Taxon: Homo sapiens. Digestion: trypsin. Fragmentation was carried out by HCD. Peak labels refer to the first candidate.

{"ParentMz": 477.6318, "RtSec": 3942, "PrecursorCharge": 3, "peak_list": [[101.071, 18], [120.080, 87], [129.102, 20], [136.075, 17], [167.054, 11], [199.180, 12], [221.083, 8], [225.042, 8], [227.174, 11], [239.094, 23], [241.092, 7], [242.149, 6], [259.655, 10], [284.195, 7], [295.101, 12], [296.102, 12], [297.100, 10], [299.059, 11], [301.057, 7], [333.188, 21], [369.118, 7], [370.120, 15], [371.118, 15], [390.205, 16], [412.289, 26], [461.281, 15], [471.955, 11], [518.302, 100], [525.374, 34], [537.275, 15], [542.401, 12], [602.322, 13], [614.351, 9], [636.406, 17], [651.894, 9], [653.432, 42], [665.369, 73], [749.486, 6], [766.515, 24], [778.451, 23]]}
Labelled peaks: 461.281 = y4+; 518.302 = y5+ +G; 259.655 = y5++; 665.369 = y6+ +F; 333.188 = y6++; 778.451 = y7+ +L; 651.894 = y12++; 412.289 = b4+; 525.374 = b5+ +L; 653.432 = b6+ +Q; 766.515 = b7+ +L; 129.102 = y1-H2O+; 636.406 = b6-NH3+; 749.486 = b7-NH3+; 471.955 = parent-NH3+++; 199.180 = int IL-CO; 227.174 = int IL; 242.149 = int LQ; 284.195 = int GIL; 101.071 = imm(Q); 120.080 = imm(F)
Best hit: KGILLQLFGGTRK
Conf.: 0.99
Precursor mass error: -2.3 ppm
Explained intensity: 72%
Backbone bonds with an ion: 7 of 12
Residues the ladder does not order: G2-L4, G10-K13